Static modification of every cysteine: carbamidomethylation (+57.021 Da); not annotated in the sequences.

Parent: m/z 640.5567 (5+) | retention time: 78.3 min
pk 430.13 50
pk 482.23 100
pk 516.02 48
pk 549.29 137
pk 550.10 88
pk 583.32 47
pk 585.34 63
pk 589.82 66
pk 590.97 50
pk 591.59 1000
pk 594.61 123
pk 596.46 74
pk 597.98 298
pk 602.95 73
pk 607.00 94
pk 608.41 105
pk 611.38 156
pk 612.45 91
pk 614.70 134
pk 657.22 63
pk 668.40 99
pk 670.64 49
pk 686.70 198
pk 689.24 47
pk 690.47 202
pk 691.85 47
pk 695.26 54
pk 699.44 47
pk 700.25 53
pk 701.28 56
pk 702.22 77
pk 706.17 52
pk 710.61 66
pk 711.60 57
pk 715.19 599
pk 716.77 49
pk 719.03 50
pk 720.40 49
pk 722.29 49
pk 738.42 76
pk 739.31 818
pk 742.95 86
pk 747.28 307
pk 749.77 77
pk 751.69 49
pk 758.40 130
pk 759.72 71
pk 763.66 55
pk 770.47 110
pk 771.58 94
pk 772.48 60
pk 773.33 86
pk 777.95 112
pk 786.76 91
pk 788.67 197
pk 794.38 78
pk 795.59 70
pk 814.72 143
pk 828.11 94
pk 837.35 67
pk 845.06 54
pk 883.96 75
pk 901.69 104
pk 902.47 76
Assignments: 482.23 -> y_5, 611.38 -> y_6 +E, 758.40 -> y_7 +F, 549.29 -> y_10++ +PNK, 773.33 -> y_14++, 770.47 -> b_7, 828.11 -> b_15++, 901.69 -> b_16++ +F, 814.72 -> b_22+++
Possible sequences:
#1 DVKVAEKVSKLTNIEFKTAPNKFEALAAH	0.90
Elemental formula: C145H236N38O43
Theoretical neutral mass: 3197.7448 Da
Error: +0.7 ppm
Explained intensity: 13%
Bond coverage: 7 of 28
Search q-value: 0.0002
Measured neutral mass: 3197.747 Da
Order not shown by the fragments: D1-K7, V8-E15, K17-A19, P20-K22, A25-H29

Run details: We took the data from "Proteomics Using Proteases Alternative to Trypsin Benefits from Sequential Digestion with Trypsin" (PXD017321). The analysed material came from Schizosaccharomyces pombe OY26. Sample conditions: strain: oy26; material: whole cell lysate; extract: in-gel digest with AspN. Proteins were cut into peptides with Asp-N. Instrument and fragmentation method: LTQ Orbitrap Elite, CID. The fragment scans are low resolution (about ±0.5 m/z).